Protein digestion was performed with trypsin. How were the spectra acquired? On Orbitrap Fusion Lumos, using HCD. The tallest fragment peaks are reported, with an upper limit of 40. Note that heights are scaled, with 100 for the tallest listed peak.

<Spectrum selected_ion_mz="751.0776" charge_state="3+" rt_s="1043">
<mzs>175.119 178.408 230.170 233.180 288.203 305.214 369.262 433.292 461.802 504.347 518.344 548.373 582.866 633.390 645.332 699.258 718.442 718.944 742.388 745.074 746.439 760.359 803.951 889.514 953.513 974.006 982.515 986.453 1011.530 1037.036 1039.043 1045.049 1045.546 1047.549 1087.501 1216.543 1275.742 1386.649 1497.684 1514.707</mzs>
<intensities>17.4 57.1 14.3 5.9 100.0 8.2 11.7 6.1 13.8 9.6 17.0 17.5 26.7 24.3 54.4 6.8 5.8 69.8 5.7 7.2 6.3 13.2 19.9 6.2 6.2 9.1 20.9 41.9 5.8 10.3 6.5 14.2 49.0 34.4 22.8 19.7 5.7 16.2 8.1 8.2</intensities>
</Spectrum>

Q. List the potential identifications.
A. [TMTpro]-K[TMTpro]QGIETPEDQNDLR (very high, 99%)

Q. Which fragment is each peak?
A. [(288.203, "y2"), (645.332, "y5"), (986.453, "y8"), (582.866, "b5 2+"), (633.390, "b6 2+"), (1087.501, "y9"), (982.515, "b12 2+"), (803.951, "b9 2+"), (1216.543, "y10"), (175.119, "y1"), (518.344, "b4 2+"), (1386.649, "y12"), (461.802, "b3 2+"), (760.359, "y6"), (369.262, "b1 2+"), (974.006, "b12-NH3 2+"), (305.214, "cleaved tag"), (1514.707, "y13"), (1497.684, "y13-NH3"), (745.074, "prec-H2O 3+"), (699.258, "int PEDQND"), (746.439, "b8 2+"), (433.292, "b2 2+")]

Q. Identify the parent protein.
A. Splicing factor 1 (SF1, Q15637), residues 227 to 240.